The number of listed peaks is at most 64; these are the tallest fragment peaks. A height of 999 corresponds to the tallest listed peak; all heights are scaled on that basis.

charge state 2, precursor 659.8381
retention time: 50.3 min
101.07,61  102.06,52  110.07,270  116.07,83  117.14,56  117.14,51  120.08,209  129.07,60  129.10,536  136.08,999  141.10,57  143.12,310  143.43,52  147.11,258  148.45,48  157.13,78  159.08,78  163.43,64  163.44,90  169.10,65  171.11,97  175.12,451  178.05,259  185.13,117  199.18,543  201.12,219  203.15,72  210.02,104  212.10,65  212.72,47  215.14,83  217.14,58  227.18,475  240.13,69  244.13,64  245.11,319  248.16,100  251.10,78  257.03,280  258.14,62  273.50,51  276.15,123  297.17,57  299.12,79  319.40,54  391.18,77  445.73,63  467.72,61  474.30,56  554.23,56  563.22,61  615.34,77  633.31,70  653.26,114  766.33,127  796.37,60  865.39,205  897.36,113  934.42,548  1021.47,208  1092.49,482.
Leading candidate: LLASPALAEM[+31.9898]DR
Assignment confidence: fairly confident, 85%
Other contenders: none of these - doubtful, 15%
Modified residues: dioxidation on M10 | Molecular formula: C55H95N15O20S | Calculated monoisotopic mass: 1317.6599 Da | Matched intensity: 31% | Observed mass: 1317.662 Da
Peak identities:
- y8+, 934.42
- a2+, 199.18
- y10+, 1092.49
- b2+, 227.18
- y1+, 175.12
- y9+, 1021.47
- y6+, 766.33
- y5+, 653.26
- y8++, 467.72
- immonium E, 102.06

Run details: The sample is from Sus scrofa domesticus. Recorded for this sample: strain: primary endometrial cells; material: extracellular vesicles from cell culture medium; medium: DMEM without fetal bovine serum. Cleavage enzyme: trypsin. Measured on Q Exactive.